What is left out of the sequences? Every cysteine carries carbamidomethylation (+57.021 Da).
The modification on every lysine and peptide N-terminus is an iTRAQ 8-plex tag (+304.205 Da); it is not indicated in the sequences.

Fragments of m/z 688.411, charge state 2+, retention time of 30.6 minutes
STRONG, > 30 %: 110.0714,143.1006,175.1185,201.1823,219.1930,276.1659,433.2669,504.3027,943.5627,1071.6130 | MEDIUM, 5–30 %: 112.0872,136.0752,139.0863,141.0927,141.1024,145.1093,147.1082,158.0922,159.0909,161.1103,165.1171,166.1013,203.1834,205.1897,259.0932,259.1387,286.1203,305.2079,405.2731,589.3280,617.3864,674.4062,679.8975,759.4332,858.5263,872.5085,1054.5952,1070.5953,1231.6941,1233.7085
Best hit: QAIGIALETR (prob. 99%)
Modifications: only the fixed ones
Matched intensity: 46%
Measured neutral mass: 1374.807 Da
Annotation:
175.1185	y1
276.1659	y2
589.3280	y5
759.4332	y7
872.5085	y8
943.5627	y9
433.2669	b1
504.3027	b2
617.3864	b3
674.4062	b4
858.5263	b6
158.0922	y1-NH3
259.1387	y2-NH3
405.2731	a1
679.8975	precursor-NH3++
112.0872	imm(R-NH3)
305.2079	cleaved tag

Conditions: Digestion was done with trypsin. Acquired on Q Exactive.